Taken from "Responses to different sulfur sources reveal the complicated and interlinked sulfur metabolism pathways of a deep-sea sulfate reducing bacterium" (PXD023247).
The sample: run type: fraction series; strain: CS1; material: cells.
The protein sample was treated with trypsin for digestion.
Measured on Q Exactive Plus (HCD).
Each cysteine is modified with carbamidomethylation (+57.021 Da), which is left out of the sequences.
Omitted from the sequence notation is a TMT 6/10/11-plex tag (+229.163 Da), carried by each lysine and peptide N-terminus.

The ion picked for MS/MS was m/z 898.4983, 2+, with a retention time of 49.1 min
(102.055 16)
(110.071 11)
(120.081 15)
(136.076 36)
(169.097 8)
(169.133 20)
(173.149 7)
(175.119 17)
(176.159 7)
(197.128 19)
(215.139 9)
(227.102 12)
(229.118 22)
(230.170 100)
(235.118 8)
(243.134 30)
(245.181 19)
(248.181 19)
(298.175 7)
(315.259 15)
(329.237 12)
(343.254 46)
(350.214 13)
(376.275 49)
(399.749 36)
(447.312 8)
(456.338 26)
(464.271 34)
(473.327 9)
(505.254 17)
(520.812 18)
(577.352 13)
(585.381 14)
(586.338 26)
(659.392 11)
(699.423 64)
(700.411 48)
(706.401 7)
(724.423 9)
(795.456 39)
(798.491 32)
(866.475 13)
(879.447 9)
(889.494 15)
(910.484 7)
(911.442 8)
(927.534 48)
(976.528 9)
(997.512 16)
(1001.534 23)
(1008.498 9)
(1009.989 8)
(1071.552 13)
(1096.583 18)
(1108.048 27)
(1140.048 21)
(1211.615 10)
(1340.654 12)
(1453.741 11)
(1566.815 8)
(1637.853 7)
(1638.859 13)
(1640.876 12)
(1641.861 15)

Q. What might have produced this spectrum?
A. LIEDVSN(deam)AFSNK 99%

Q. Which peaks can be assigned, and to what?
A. 102.055 imm E | 120.081 imm F | 230.170 intact tag | 315.259 a1 | 343.254 b1 | 376.275 y1 | 456.338 b2 | 577.352 y3 | 585.381 b3 | 700.411 b4 | 706.401 y4-H2O | 724.423 y4 | 795.456 y5 | 889.494 precursor-H2O++ | 910.484 y6 | 997.512 y7 | 1001.534 b7 | 1096.583 y8 | 1211.615 y9 | 1340.654 y10 | 1453.741 y11

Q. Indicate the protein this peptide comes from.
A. Deoxyguanosinetriphosphate triphosphohydrolase (E8L03_12505, A0ABX6NGE6), residues 318 to 329.